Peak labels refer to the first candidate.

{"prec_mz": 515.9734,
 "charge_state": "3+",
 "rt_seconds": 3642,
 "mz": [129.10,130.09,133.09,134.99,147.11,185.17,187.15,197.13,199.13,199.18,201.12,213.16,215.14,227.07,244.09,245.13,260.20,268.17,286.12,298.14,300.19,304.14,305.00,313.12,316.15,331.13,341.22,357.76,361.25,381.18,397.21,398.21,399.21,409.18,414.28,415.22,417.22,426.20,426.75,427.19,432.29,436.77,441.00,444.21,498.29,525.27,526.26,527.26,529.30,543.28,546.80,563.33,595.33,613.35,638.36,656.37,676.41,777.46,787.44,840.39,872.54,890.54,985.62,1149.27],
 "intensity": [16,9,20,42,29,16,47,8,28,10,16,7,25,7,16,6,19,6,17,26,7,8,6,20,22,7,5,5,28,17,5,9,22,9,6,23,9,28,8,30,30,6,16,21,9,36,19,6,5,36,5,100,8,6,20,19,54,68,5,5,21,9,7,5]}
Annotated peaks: y5 (563.33) | y7 (777.46) | y6 (676.41) | internal LT-CO (187.15) | b5-H2O (525.27) | b5 (543.28) | b4-NH3 (427.19) | y4 (432.29) | y1 (147.11) | y3 (361.25) | b4-H2O (426.20) | internal DSL-H2O (298.14) | internal LT (215.14) | internal DSLV (415.22) | internal DSL (316.15) | y8-H2O (872.54) | b4 (444.21) | b6-H2O (638.36) | b3-H2O (313.12) | y2 (260.20) | b6 (656.37) | internal MAT-H2O (286.12) | b2 (244.09) | internal SL (201.12) | y1-H2O (129.10) | internal LV-CO (185.17) | y8 (890.54) | internal TIMA (417.22) | y1-NH3 (130.09) | internal LT-H2O (197.13) | internal MAT (304.14) | internal SLV (300.19) | b3 (331.13) | internal LV (213.16) | b2-NH3 (227.07) | y9-H2O (985.62) | internal IM (245.13) | y8-H2O 2+ (436.77) | y4-H2O (414.28)
Assignment: QDSLVILTIMATLK
Confidence: almost certain
PTMs: none | Molecular formula: C69H124N16O21S | Calculated mass: 1544.8848 Da | Precursor mass error: +8.8 ppm | Explained intensity: 76% | Cleavages seen: 12 of 13 | Protein's organism: Homo sapiens | Stretches of unproven order: Q1-D2

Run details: Species of origin: Homo sapiens. The proteins were cleaved with trypsin. Fragmentation was carried out by HCD.